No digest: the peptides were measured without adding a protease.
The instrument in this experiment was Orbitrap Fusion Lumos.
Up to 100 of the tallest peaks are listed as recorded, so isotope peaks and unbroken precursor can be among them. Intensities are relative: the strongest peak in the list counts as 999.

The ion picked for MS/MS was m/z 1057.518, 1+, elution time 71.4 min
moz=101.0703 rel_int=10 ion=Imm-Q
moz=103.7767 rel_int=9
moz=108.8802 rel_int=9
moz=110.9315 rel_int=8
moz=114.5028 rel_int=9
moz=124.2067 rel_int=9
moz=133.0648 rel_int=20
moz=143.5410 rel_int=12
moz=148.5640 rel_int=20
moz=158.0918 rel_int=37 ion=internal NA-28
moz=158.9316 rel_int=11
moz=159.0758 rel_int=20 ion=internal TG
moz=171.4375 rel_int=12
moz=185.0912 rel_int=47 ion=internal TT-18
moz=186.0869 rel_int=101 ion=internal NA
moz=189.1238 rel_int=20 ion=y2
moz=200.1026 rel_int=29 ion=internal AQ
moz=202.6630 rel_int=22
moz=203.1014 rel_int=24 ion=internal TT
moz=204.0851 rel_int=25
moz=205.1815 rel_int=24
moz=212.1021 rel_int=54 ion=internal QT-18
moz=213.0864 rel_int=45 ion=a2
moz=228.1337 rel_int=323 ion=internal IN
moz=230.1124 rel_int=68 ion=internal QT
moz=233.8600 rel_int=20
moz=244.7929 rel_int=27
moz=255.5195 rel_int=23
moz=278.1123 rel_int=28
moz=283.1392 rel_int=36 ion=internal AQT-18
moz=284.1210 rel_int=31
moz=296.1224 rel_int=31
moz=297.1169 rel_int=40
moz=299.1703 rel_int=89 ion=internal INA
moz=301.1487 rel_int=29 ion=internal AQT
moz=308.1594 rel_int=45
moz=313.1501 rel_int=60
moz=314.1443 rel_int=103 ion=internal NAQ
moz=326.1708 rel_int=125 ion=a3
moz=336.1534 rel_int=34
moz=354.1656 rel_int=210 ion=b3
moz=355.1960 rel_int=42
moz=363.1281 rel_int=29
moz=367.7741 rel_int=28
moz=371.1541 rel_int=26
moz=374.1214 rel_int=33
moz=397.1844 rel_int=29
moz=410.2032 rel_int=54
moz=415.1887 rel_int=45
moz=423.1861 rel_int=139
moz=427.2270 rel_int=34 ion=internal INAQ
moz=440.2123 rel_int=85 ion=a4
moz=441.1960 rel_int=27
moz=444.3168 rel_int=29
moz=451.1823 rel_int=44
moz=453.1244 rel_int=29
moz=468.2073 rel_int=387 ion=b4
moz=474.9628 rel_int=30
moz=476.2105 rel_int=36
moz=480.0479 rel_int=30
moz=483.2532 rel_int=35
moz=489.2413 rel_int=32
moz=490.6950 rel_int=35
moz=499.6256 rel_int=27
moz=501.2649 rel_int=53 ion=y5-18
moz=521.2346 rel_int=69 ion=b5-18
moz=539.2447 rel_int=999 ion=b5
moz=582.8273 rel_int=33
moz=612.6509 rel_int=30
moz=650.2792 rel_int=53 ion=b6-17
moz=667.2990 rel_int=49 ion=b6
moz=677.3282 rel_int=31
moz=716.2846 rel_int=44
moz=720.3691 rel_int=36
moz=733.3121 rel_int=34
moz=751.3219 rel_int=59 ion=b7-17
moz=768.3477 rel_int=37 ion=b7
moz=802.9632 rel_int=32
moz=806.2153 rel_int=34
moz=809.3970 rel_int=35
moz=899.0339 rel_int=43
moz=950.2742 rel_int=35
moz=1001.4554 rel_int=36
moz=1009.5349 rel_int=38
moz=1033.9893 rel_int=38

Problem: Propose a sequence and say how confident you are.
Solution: (-17.03)-QEINAQTTGL [99%]

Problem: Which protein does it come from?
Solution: Death domain-containing protein CRADD (CRADD, P78560), residues 42 to 51.